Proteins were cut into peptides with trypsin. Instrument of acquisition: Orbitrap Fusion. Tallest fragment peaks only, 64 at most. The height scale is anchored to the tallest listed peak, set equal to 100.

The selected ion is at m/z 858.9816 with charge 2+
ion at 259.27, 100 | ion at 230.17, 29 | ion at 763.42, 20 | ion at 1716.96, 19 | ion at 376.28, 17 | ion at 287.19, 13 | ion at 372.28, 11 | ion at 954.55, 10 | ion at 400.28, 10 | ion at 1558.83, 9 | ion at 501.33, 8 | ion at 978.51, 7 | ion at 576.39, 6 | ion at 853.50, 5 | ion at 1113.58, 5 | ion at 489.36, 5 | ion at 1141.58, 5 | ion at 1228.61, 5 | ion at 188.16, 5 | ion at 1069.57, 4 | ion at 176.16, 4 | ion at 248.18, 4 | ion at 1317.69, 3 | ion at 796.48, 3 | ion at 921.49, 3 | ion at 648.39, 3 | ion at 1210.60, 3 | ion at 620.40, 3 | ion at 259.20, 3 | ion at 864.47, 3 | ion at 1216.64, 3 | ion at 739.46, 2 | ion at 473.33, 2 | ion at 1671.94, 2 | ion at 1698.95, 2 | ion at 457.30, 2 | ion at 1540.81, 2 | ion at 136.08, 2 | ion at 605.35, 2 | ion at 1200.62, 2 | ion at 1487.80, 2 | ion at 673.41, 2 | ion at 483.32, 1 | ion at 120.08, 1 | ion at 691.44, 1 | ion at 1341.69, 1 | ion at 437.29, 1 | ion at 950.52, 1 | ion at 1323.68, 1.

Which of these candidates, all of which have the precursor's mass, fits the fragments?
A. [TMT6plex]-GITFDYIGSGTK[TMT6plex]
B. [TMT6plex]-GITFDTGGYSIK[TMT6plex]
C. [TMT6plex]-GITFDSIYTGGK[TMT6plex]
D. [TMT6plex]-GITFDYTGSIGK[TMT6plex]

B, peptide [TMT6plex]-GITFDTGGYSIK[TMT6plex]. b and y ions with a match: 11 for A, 21 for B, 11 for C and 11 for D.

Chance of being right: 0.99
Peak labels:
120.08: Imm-F
136.08: Imm-Y
230.17: intact tag
259.20: a(1)
287.19: b(1)
372.28: a(2)
376.28: y(1)
400.28: b(2)
473.33: a(3)
483.32: b(3)-18
489.36: y(2)
501.33: b(3)
576.39: y(3)
620.40: a(4)
648.39: b(4)
739.46: y(4)
763.42: b(5)
796.48: y(5)
853.50: y(6)
864.47: b(6)
921.49: b(7)
950.52: a(8)
954.55: y(7)
978.51: b(8)
1069.57: y(8)
1113.58: a(9)
1141.58: b(9)
1200.62: a(10)
1210.60: b(10)-18
1216.64: y(9)
1228.61: b(10)
1317.69: y(10)
1323.68: b(11)-18
1341.69: b(11)
1716.96: parent